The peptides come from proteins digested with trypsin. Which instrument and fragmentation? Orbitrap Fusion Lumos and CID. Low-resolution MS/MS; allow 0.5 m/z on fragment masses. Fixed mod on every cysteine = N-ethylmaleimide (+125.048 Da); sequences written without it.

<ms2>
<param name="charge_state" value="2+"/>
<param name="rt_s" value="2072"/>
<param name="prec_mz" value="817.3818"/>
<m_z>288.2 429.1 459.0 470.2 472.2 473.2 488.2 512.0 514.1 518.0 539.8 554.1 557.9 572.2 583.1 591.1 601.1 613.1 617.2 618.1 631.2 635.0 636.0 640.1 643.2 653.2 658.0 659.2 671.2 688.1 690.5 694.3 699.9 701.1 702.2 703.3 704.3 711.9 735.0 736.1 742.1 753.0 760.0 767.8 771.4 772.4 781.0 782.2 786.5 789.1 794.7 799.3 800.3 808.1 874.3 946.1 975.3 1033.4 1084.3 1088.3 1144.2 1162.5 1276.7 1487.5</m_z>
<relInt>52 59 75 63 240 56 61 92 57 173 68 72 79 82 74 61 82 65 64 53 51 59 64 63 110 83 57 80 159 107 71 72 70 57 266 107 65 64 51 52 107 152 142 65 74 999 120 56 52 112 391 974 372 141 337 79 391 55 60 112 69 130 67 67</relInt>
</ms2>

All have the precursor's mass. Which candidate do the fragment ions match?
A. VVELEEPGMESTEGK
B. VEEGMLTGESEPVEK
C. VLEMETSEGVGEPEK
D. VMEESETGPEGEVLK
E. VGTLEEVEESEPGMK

Answer B: VEEGMLTGESEPVEK.

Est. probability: 99%
Assigned peaks:
y4	472.2
y4 isotope	473.2
y9^2+	488.2
a5	518.0
y5-H2O	583.1
y5	601.1
a6	631.2
b6	659.2
y6-NH3	671.2
y6	688.1
b7-H2O	742.1
b7	760.0
y14^2+	767.8
b8-H2O	799.3
b8-H2O isotope	800.3
parent-H2O^2+	808.1
y8	874.3
b9	946.1
y9	975.3
b10	1033.4
y10	1088.3
b11-H2O	1144.2
b11	1162.5
b14	1487.5